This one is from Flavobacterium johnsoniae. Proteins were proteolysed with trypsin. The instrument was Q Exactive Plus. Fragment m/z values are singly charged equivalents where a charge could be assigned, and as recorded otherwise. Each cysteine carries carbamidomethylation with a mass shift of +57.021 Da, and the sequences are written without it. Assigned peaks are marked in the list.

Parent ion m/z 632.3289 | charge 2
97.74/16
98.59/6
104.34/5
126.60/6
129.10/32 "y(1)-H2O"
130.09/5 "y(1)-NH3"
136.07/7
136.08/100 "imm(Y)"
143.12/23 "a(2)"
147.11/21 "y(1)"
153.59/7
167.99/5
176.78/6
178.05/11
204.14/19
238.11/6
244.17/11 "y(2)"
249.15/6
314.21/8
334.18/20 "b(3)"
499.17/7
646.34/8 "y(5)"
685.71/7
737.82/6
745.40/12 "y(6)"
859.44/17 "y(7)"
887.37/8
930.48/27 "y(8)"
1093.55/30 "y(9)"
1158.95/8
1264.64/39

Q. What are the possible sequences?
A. GLYANVCNKPK - 99%

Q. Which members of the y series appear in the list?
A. y1, y2, y5, y6, y7, y8 and y9.

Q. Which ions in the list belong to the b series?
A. b3.

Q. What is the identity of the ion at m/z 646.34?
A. The peak at m/z 646.34 is y(5): the last 5 residues (CNKPK), charge 1+.

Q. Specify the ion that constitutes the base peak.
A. m/z 136.08 is imm(Y): the immonium ion of tyrosine.